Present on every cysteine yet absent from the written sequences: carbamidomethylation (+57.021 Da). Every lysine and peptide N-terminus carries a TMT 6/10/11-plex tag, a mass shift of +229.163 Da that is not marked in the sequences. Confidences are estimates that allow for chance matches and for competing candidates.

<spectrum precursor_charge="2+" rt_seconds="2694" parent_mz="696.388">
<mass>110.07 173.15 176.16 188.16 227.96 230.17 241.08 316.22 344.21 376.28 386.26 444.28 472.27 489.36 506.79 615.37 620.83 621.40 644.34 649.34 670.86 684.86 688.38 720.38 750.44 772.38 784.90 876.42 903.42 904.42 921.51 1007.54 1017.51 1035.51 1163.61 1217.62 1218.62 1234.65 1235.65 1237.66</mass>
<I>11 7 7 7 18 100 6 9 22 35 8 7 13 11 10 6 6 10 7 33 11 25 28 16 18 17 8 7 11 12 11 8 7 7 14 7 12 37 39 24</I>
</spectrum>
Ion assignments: 376.28 -> y1, 489.36 -> y2, 344.21 -> b1, 472.27 -> b2, 772.38 -> b5, 903.42 -> b6, 316.22 -> a1, 444.28 -> a2, 230.17 -> intact tag, 904.42 -> b6 M+1
Plausible peptides:
1. NQGNEMLK: 0.99
Modifications: only the fixed ones; Monoisotopic mass: 1390.7644 Da; Share of listed intensity explained: 36%; Cleavages seen: 5 of 7; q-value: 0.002

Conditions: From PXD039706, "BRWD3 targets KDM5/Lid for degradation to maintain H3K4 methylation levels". Sample source (organism): Drosophila melanogaster. The sample: material: embryos; time: 18-24 h after egg laying; extract: anti-HA immunoprecipitation; mixed conditions: BRWD3-HA IP and Oregon-R control IP, 3 replicates each. Cleaved with trypsin. MS2 spectra: HCD, acquired on Orbitrap Fusion.